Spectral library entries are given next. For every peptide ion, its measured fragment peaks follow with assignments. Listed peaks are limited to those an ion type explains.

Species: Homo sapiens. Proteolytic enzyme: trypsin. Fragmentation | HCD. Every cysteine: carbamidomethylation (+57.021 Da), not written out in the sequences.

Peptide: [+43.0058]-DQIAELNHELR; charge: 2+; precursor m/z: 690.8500
(110.072,41) immonium H
(159.040,10) b1+
(175.119,29) y1+
(287.099,85) b2+
(288.203,18) y2+
(372.187,8) a3+
(400.184,30) b3+
(554.303,8) y4+
(668.348,26) y5+
(781.429,25) y6+
(910.471,37) y7+
(981.511,100) y8+
(1094.597,23) y9+
Reliability: very high, 99%

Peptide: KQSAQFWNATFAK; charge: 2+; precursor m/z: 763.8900
(120.081,49) immonium F
(129.102,100) y1-H2O+
(130.086,34) y1-NH3+
(147.113,46) y1+
(218.151,26) y2+
(239.150,11) b2-H2O+
(240.135,17) b2-NH3+
(257.160,6) b2+
(287.133,5) internal QSA
(365.219,15) y3+
(415.230,5) b4+
(466.268,6) y4+
(537.303,7) y5+
(651.354,8) y6+
(690.357,6) b6+
(837.429,9) y7+
(984.498,10) y8+
(1112.553,6) y9+
(1144.555,7) b10-H2O+
(1270.632,34) y11+
(1381.641,7) y12-NH3+
(1398.703,17) y12+
Reliability: very high, 99%